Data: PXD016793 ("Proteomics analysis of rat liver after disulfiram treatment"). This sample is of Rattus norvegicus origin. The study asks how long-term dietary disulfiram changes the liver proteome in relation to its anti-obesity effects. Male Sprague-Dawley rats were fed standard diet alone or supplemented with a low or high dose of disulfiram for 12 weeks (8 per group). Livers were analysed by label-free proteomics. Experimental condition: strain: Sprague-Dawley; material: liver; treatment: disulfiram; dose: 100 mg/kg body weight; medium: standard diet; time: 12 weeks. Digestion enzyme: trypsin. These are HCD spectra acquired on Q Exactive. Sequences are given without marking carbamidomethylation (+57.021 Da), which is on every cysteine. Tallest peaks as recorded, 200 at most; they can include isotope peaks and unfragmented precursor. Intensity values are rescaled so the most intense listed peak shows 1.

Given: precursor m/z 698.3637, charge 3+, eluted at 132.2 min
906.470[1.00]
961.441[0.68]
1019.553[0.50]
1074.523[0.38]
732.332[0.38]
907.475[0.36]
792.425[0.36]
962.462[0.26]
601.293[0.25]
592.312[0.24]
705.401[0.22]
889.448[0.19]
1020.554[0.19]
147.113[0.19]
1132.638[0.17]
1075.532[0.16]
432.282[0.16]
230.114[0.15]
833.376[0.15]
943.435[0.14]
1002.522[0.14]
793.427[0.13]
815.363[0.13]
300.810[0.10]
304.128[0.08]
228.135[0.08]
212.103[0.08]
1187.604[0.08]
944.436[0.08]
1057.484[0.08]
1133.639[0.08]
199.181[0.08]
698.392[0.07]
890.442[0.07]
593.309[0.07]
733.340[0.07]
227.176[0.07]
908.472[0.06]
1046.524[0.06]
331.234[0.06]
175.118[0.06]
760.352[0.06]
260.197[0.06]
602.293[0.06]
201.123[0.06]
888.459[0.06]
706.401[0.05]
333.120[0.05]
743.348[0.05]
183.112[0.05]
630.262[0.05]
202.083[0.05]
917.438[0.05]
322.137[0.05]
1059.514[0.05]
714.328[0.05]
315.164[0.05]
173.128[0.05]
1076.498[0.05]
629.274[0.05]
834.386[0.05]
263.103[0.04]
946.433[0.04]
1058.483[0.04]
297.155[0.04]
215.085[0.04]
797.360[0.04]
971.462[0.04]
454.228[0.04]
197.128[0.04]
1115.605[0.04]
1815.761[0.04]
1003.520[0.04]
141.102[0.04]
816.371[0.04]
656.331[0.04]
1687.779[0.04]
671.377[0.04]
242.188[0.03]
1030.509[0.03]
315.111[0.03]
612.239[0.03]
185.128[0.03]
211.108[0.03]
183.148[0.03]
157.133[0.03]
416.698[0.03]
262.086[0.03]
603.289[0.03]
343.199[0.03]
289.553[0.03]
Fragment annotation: 147.113 is y1, 157.133 is internal AI-CO, 173.128 is internal SL-CO, 183.112 is b2-NH3, 185.128 is internal AI, 199.181 is internal LL-CO, 201.123 is internal SL, 202.083 is internal NS, 212.103 is internal TQ-H2O, 227.176 is internal LL, 228.135 is internal LN, 230.114 is internal TQ, 260.197 is y2, 262.086 is internal CT, 297.155 is b4-NH3, 315.111 is internal CTA-H2O, 315.164 is internal LNS, 331.234 is y3, 333.120 is internal CTA, 343.199 is internal TQL, 432.282 is y4, 592.312 is y5, 601.293 is b7, 602.293 is b7 iso1, 705.401 is y6, 706.401 is y6 iso1, 714.328 is b8-H2O, 732.332 is b8, 733.340 is b8 iso1, 792.425 is y7, 793.427 is y7 iso1, 815.363 is b9-H2O, 816.371 is b9-H2O iso1, 833.376 is b9, 834.386 is b9 iso1, 888.459 is y8-H2O, 889.448 is y8-NH3, 906.470 is y8, 907.475 is y8 iso1, 908.472 is y8 iso2, 917.438 is b18++, 943.435 is b10-H2O, 944.436 is b10-H2O iso1, 961.441 is b10, 1002.522 is y9-NH3, 1003.520 is y9-NH3 iso1, 1019.553 is y9, 1020.554 is y9 iso1, 1046.524 is a11, 1074.523 is b11, 1075.532 is b11 iso1, 1115.605 is y10-NH3, 1132.638 is y10, 1133.639 is y10 iso1, 1187.604 is b12
Rank 1: KAGGTGEMTQLLNSLCTAIK, 0.99
Mods: only the fixed ones | Calculated mass: 2092.0657 Da | Intensity explained: 81% | Backbone bonds with an ion: 13 of 19 | Protein: Fructose-1,6-bisphosphatase 1 (Fbp1, P19112) | Location: 24-43